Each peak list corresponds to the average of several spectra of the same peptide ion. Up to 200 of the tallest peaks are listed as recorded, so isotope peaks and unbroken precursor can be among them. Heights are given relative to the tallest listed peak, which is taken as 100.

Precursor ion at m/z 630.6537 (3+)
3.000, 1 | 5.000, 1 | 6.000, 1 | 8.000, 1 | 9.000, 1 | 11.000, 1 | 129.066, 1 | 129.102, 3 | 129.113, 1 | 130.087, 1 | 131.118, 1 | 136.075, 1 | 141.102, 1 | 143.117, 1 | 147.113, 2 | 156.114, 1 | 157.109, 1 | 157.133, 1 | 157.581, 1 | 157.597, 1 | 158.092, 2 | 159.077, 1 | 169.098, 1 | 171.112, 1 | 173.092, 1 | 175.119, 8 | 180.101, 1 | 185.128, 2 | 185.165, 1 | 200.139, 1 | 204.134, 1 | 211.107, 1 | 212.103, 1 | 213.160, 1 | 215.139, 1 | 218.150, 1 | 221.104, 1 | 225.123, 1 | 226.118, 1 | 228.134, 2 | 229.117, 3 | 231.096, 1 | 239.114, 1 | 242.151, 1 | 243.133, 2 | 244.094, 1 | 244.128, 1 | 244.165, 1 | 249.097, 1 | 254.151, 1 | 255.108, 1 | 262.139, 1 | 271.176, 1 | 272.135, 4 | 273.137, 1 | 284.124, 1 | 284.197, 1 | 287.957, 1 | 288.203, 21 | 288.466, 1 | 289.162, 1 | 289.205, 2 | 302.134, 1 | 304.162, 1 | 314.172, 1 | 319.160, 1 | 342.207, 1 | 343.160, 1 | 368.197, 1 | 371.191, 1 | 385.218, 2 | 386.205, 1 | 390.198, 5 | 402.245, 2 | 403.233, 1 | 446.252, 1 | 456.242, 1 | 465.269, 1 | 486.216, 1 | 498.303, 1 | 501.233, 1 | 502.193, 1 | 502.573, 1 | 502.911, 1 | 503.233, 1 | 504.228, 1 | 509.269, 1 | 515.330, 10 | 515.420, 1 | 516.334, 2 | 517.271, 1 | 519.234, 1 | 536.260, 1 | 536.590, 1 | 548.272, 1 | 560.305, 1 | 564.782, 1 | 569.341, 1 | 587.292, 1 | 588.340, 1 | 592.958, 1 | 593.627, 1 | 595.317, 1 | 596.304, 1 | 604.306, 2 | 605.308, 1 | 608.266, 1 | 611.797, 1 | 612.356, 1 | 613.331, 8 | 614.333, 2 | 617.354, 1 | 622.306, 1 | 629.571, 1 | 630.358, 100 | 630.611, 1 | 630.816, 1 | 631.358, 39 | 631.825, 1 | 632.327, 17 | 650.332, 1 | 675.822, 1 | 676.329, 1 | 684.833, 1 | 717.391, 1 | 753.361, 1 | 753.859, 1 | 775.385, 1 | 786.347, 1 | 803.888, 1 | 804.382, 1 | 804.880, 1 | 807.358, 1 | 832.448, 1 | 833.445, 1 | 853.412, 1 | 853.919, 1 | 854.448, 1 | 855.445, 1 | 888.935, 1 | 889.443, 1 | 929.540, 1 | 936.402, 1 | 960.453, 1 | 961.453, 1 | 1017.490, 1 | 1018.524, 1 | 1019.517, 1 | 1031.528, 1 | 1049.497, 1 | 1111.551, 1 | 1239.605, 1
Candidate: IAVTHEQQEHISDNLR (high, 99%)
Mods: none; Chemical formula: C79H128N26O28; Bonds covered: 14 of 15; Source protein: Putative uric acid sigma-54-dependent transcriptional regulator UacR (uacR, Q46802); Residues: 116-131; Residues whose order the peaks leave open: Q8-E9
Peak annotations: 129.11: immonium R | 157.11: y_1-H2O | 157.13: a_2 | 158.09: y_1-NH3 | 175.12: y_1 | 185.13: b_2 | 271.18: y_2-NH3 | 284.20: b_3 | 288.20: y_2 | 289.21: y_2 13C | 343.16: internal DNL | 385.22: y_3-NH3 | 390.20: b_7 2+ | 402.25: y_3 | 517.27: y_4 | 536.26: y_13 3+ | 536.59: y_13 3+ 13C | 587.29: b_10 2+ | 592.96: y_15 3+ | 604.31: y_5 | 605.31: y_5 13C | 611.80: y_10-NH3 2+ | 675.82: y_11-H2O 2+ | 676.33: y_11-NH3 2+ | 684.83: y_11 2+ | 717.39: y_6 | 753.36: y_12 2+ | 753.86: y_12 2+ 13C | 803.89: y_13 2+ | 804.38: y_13 2+ 13C | 804.88: y_13 2+ 13C2 | 853.41: y_14 2+ | 853.92: y_14 2+ 13C | 854.45: y_7 | 855.45: y_7 13C | 888.94: y_15 2+ | 889.44: y_15 2+ 13C | 1111.55: y_9 | 1239.61: y_10

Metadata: The biological material was derived from Escherichia coli. MS/MS fragmentation: HCD.